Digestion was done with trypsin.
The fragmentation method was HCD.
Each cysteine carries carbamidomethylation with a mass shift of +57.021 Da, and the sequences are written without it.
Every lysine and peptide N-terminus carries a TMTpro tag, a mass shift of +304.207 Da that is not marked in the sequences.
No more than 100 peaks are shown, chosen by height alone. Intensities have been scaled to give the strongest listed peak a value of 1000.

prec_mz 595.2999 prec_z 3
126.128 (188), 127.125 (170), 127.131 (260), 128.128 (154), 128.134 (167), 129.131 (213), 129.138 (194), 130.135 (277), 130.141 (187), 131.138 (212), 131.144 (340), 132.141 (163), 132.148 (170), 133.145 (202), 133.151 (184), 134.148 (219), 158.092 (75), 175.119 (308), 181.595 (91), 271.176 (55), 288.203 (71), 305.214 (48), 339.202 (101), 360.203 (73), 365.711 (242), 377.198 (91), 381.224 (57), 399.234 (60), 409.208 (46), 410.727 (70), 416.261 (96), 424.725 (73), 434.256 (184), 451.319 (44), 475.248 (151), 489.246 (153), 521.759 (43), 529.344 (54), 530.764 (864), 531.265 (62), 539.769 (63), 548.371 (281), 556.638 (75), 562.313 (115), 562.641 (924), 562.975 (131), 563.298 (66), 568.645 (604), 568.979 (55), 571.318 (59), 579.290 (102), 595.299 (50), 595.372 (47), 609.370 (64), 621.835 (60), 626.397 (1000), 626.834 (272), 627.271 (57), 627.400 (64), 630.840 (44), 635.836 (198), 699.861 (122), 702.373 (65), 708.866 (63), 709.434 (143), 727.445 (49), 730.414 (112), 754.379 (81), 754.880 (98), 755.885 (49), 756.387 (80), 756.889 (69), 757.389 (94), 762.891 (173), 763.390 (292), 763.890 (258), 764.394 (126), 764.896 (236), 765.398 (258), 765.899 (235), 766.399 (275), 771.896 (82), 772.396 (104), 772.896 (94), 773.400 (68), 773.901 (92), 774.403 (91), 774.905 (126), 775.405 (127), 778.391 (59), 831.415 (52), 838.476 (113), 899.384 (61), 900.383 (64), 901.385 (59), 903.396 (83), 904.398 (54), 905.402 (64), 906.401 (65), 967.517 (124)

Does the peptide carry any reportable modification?
Modified: yes (phosphorylation on T6).

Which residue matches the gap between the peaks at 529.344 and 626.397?
For a gap of 97.053, the match is proline (P), with residue mass 97.053.

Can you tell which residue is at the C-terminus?
Arginine (R)

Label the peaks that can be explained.
y1 175.119
y2 288.203
y3 416.261
y4 529.344
y5 626.397
b1 434.256
b2 563.298
b3 2+ 360.203
b4 2+ 424.725
b5 2+ 489.246
y1-NH3 158.092
y2-NH3 271.176
y3-NH3 399.234
y5-NH3 609.370
y6-H3PO4 709.434
y7-H3PO4 838.476
y8-H3PO4 967.517
y9-H3PO4 2+ 562.313
y10-H3PO4 2+ 626.834
b3-NH3 702.373
b4-NH3 831.415
b6-H3PO4 2+ 530.764
b7-H3PO4 2+ 579.290
b8-H3PO4 2+ 635.836
b9-H3PO4 2+ 699.861
precursor-H3PO4 3+ 562.641
precursor 3+ 595.299
int. PIQ 339.202
intact tag 305.214
tag reporter 126.128
tag reporter 127.125
tag reporter 127.131
tag reporter 128.128
tag reporter 128.134
tag reporter 129.131
tag reporter 129.138
tag reporter 130.135
tag reporter 130.141
tag reporter 131.138
tag reporter 131.144
tag reporter 132.141
tag reporter 132.148
tag reporter 133.145
tag reporter 133.151
tag reporter 134.148
b6-H3PO4 2+ iso1 531.265
precursor-H3PO4 3+ iso1 562.975
y5 iso1 627.400

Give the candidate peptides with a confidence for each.
EEREET[Phospho]PIQLR (very strong, 99%)

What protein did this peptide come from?
Telethonin (Tcap, O70548), residues 104 to 114 (shared; other genes: 1).

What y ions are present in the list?
y1, y2, y3, y4 and y5.

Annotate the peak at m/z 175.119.
Ion y1 is the peak at m/z 175.119: the last residue (R), charge 1+.